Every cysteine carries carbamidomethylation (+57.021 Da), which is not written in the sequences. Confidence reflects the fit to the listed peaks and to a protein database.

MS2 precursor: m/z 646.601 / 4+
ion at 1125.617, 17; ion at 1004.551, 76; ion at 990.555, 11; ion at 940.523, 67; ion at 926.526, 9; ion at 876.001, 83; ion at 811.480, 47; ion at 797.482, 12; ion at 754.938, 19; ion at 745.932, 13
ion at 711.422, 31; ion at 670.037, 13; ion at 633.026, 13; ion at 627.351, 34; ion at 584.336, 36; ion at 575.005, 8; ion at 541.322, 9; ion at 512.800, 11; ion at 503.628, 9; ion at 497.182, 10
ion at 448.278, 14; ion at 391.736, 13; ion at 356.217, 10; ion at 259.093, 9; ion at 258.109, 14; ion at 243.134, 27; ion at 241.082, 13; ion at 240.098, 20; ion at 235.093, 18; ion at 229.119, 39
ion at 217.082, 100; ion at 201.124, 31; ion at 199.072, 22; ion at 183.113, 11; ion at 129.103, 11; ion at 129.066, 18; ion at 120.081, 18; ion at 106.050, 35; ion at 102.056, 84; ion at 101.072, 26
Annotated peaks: Imm-Q (101.072); Imm-E (102.056); y1 (106.050); internal SL-H2O (183.113); internal SL (201.124); y2-H2O (217.082); internal EV (229.119); y2 (235.093); internal EQ-H2O (240.098); internal EE-H2O (241.082); internal LE (243.134); internal EQ (258.109); internal EE (259.093); b7++ (356.217); b8++ (391.736); b9++ (448.278); b15+++ (503.628); b10++ (512.800); b5 (541.322); b17+++ (584.336); b18+++ (627.351); b19+++ (670.037); b7 (711.422); b15-H2O++ (745.932); b15++ (754.938); b16++ (811.480); b17++ (876.001); b18++ (940.523); b19++ (1004.551); b21++ (1125.617)
Call: KGRAQVAALEGRIASLEEQLEVES
Est. probability: 99%
Could also be: nothing close
PTMs: none; Molecular formula: C109H187N33O39; Bonds covered: 13 of 23; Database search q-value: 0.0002; Neutral mass: 2582.375 Da; Order taken from the database: K1-Q5, V6-A7, G11-S15, L20-E21

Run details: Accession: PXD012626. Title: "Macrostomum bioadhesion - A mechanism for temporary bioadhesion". The sample originates from Macrostomum lignano. The sample: strain: DV1; material: tail tissue; extract: deglycosylated. enzyme=Lys-N. Acquisition: HCD on Q Exactive.